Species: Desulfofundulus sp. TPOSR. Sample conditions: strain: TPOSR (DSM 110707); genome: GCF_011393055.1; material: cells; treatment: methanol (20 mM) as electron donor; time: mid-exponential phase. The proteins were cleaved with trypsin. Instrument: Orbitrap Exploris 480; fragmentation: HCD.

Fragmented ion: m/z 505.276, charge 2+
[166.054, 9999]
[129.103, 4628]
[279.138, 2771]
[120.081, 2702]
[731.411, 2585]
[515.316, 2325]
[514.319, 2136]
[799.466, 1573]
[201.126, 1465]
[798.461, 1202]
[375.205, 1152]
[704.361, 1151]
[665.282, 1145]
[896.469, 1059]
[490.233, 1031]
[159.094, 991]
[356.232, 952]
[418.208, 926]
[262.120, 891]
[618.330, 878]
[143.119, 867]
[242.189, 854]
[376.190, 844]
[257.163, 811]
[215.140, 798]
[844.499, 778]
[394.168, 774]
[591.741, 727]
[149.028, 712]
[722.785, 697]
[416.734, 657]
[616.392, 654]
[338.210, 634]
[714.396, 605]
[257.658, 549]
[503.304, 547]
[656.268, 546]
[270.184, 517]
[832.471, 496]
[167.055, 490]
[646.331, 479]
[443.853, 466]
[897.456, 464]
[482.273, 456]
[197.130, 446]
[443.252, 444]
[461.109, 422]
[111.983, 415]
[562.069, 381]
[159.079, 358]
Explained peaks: y1 +M[Oxidation] = 166.054 | y2 +I = 279.138 | y3 +D = 394.168 | y7 = 896.469 | b2 +IK = 242.189 | b3 +N = 356.232 | b4 +F = 503.304 | b5 +L = 616.392 | b6 +D = 731.411 | b7 +I = 844.499 | y2-CH4SO = 215.140 | y4-CH4SO = 443.252 | b6-NH3 = 714.396 | NF internal = 262.120 | NFL internal = 375.205 | FLD internal = 376.190 | NFLD internal = 490.233 | imm(F) = 120.081
Suggested sequence: IKNFLDIM[Oxidation], secure
Elemental formula: C46H76N10O13S | Calculated monoisotopic mass: 1008.5314 Da | Intensity explained: 50%